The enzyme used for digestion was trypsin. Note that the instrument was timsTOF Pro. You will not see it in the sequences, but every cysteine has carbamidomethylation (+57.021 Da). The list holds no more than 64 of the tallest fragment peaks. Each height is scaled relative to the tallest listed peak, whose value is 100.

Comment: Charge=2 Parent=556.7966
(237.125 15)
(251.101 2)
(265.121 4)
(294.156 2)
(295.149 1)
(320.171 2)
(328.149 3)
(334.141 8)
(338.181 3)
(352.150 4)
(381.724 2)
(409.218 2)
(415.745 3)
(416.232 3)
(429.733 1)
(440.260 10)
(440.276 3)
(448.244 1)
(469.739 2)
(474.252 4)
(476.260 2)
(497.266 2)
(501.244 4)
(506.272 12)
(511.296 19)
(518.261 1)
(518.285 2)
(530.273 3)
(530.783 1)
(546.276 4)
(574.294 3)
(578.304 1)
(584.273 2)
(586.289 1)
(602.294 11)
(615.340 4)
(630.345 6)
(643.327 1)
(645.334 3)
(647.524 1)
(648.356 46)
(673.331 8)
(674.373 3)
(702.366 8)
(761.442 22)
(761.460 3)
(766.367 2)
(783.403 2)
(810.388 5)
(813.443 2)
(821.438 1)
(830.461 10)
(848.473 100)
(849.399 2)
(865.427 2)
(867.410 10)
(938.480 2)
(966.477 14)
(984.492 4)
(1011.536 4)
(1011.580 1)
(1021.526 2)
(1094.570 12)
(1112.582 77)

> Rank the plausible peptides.
1. TYSIHAHGVK, probability 0.99

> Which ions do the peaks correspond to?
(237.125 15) a2
(251.101 2) int. YS
(265.121 4) b2
(294.156 2) int. HGV
(295.149 1) unknown
(320.171 2) int. SIH-H2O
(328.149 3) unknown
(334.141 8) b3-H2O
(338.181 3) int. SIH
(352.150 4) b3
(381.724 2) unknown
(409.218 2) int. SIHA
(415.745 3) unknown
(416.232 3) unknown
(429.733 1) unknown
(440.260 10) y4
(440.276 3) unknown
(448.244 1) unknown
(469.739 2) unknown
(474.252 4) unknown
(476.260 2) unknown
(497.266 2) y9-H2O++
(501.244 4) int. YSIH
(506.272 12) y9++
(511.296 19) y5
(518.261 1) unknown
(518.285 2) unknown
(530.273 3) unknown
(530.783 1) unknown
(546.276 4) unknown
(574.294 3) a5
(578.304 1) unknown
(584.273 2) unknown
(586.289 1) unknown
(602.294 11) b5
(615.340 4) unknown
(630.345 6) unknown
(643.327 1) unknown
(645.334 3) a6
(647.524 1) unknown
(648.356 46) y6
(673.331 8) b6
(674.373 3) unknown
(702.366 8) unknown
(761.442 22) y7
(761.460 3) unknown
(766.367 2) unknown
(783.403 2) unknown
(810.388 5) b7
(813.443 2) unknown
(821.438 1) unknown
(830.461 10) y8-H2O
(848.473 100) y8
(849.399 2) b8-H2O
(865.427 2) unknown
(867.410 10) b8
(938.480 2) a9
(966.477 14) b9
(984.492 4) unknown
(1011.536 4) y9
(1011.580 1) unknown
(1021.526 2) unknown
(1094.570 12) unknown
(1112.582 77) prec

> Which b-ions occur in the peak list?
b2, b3, b5, b6, b7, b8 and b9.

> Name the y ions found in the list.
y4, y5, y6, y7, y8 and y9.